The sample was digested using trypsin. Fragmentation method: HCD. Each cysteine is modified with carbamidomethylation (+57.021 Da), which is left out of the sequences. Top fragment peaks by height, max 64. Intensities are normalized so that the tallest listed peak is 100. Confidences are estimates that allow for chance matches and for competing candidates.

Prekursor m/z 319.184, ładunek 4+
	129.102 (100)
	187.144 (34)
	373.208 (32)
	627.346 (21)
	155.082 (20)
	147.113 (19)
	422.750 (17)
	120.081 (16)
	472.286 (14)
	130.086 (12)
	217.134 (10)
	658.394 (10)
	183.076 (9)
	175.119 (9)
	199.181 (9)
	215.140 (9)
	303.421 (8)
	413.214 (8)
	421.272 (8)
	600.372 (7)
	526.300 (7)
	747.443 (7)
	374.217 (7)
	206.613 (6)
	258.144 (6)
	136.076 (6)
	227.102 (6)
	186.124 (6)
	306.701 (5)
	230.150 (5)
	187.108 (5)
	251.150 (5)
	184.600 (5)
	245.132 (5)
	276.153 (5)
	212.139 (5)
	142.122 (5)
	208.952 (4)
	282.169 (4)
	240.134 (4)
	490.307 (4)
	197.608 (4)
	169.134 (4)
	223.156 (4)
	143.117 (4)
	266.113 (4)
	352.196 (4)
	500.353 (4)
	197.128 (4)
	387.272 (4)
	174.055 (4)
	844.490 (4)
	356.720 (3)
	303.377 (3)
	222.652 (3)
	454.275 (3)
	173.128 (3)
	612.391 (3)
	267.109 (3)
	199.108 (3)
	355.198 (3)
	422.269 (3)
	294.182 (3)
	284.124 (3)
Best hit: EATKPFKVPEK, 99%
Monoisotopic mass: 1272.7078 Da; Intensity explained: 46%; Backbone bonds with an ion: 6 of 10
Identified fragments:
Imm-F	120.081
y1-18	129.102
y1-17	130.086
y1	147.113
b2-18	183.076
y3^2+	187.108
b4-18^2+	206.613
y2-18	258.144
y2	276.153
y7^3+	282.169
b3-18	284.124
y3-18	355.198
y3	373.208
y7^2+	422.750
y5	600.372
y6	747.443
y7	844.490